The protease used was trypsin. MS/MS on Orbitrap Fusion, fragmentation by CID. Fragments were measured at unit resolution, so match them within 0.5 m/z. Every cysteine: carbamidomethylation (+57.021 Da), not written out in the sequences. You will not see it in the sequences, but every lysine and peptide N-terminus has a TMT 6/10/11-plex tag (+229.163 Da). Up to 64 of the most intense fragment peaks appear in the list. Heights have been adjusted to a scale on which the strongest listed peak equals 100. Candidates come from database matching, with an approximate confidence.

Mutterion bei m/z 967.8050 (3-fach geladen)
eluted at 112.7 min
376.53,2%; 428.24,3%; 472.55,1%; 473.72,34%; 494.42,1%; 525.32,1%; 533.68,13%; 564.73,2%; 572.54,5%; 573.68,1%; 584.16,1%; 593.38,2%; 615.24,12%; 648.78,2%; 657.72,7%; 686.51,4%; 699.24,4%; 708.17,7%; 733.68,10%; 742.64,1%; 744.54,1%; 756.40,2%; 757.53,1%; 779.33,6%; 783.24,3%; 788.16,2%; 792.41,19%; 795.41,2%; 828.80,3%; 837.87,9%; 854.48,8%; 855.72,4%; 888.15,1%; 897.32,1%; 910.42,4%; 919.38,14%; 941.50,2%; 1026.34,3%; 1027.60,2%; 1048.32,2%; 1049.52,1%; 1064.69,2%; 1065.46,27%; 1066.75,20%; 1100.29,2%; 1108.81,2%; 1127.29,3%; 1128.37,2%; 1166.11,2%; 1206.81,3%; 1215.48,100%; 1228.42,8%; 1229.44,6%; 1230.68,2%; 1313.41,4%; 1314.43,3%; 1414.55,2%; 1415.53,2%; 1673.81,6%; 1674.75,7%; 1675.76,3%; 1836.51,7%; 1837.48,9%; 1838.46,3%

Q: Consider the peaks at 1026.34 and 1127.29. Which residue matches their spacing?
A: The spacing comes out at 100.95. That corresponds to threonine (T), residue mass 101.05.

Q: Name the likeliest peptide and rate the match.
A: VFCNM(ox)ETGETCVYPNPANVPK (0.99)

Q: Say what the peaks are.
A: y(2) at 473.72, y(3) at 572.54, y(4) at 686.51, y(6) at 854.48, y(8) at 1065.46, y(8)^2 at 533.68, y(9)^2 at 615.24, b(6) at 1026.34, b(7) at 1127.29, b(9) at 1313.41, b(10) at 1414.55, b(12) at 1673.81, b(13)^2 at 919.38, b(19)^2 at 1215.48, y(3) isotope at 573.68, b(7) isotope at 1128.37, b(9) isotope at 1314.43, b(10) isotope at 1415.53, b(12) isotope at 1674.75

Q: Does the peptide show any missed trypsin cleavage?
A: No site was missed.